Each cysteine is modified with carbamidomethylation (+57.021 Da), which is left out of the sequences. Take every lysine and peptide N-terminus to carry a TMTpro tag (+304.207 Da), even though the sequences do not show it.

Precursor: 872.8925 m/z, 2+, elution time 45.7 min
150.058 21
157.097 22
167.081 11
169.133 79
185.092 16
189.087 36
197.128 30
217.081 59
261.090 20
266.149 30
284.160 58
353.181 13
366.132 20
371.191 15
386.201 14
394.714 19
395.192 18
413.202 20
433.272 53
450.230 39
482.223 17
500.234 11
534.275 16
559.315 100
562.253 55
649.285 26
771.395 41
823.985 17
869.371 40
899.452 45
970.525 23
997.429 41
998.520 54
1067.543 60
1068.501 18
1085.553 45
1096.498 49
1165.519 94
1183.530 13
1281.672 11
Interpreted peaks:
mz,ion
150.058,y1+ +M
366.132,y3+ +SE
562.253,y5+ +PV
649.285,y6+ +S
433.272,b1+ +Q
869.371,b5+
997.429,b6+ +Q
1096.498,b7+ +V
1183.530,b8+ +S
261.090,y2-H2O+
559.315,b3-H3PO4+
771.395,b5-H3PO4+
899.452,b6-H3PO4+
998.520,b7-H3PO4+
1085.553,b8-H3PO4+
1165.519,b8-H2O+
1281.672,b10-H3PO4+
1068.501,a7+
157.097,internal-SP-CO
167.081,internal-SP-H2O
169.133,internal-PV-CO
185.092,internal-SP
189.087,internal-SE-CO
197.128,internal-PV
217.081,internal-SE
266.149,internal-VSP-H2O
284.160,internal-VSP
371.191,internal-SPVS
413.202,internal-PVSE
Proposed peptides:
#1 QGS[Phospho]PDQVSPVSEM (prob. 99%)
Mods: phosphorylation on S3
Bond coverage: 7 of 12
Protein: Microtubule-associated protein 1B (MAP1B, P46821)
Taxon: Homo sapiens
Observed mass: 1743.770 Da
Residues whose order the peaks leave open: G2-D5, P9-V10, S11-E12

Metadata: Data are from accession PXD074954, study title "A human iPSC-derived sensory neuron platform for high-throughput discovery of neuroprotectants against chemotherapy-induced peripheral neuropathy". Sample organism: Homo sapiens. The study builds a human iPSC-derived sensory neuron model of paclitaxel-induced axon degeneration and screens kinase inhibitors for neuroprotection, identifying STE20 kinases (MAP4K4, MINK1, TNIK) as targets. This dataset holds the 24 high-pH reversed-phase fractions of one TMTpro 18plex phosphoproteome multiplex, in which the compared conditions are mixed within each run. Recorded for this sample: run type: fraction series; extract: Fe-NTA phosphopeptide enrichment; fraction: 17. Peptides were produced with trypsin as the protease. Mass spectrometer Orbitrap Ascend, fragmentation HCD.